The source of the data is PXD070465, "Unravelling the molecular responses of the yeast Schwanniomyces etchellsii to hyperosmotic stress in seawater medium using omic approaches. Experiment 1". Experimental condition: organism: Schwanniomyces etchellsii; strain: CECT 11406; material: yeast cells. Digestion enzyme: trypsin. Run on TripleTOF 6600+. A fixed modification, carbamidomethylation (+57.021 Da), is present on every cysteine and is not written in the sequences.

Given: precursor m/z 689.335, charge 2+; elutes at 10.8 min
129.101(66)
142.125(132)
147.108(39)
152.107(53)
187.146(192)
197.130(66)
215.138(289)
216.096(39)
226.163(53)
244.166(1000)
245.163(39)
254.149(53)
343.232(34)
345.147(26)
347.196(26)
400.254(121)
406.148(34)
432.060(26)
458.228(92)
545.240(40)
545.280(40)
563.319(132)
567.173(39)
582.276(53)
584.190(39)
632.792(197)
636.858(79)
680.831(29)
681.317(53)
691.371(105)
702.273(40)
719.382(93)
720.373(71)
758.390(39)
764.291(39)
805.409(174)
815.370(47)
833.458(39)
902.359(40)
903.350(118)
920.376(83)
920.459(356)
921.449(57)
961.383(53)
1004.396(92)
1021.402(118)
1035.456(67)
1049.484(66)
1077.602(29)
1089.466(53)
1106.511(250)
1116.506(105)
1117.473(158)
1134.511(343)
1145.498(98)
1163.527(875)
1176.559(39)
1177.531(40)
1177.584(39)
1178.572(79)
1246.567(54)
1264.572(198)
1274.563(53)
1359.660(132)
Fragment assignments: 129.101 -> y1-18, 187.146 -> a2, 197.130 -> b2-18, 215.138 -> b2, 216.096 -> internal TGG, 244.166 -> y2, 254.149 -> b3-18, 343.232 -> y3, 400.254 -> y4, 458.228 -> b5, 545.240 -> y10-17^2, 563.319 -> y5, 582.276 -> y11^2, 632.792 -> y12^2, 680.831 -> prec-17^2, 691.371 -> y6, 805.409 -> y7, 920.459 -> y8, 961.383 -> b9-17, 1035.456 -> b10, 1049.484 -> y9, 1089.466 -> y10-17, 1106.511 -> y10, 1116.506 -> b11-18, 1117.473 -> b11-17, 1134.511 -> b11, 1163.527 -> y11, 1246.567 -> y12-18, 1264.572 -> y12
Best hit: LTGGEDNQYGVPK
How sure: 99%
Close rivals: none
Modifications: none | Formula: C59H92N16O22 | Calculated monoisotopic mass: 1376.6572 Da | Share of listed intensity explained: 72% | Cleavages seen: 11 of 12 | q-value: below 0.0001 | Measured neutral mass: 1376.655 Da | Residues the ladder does not order: P12-K13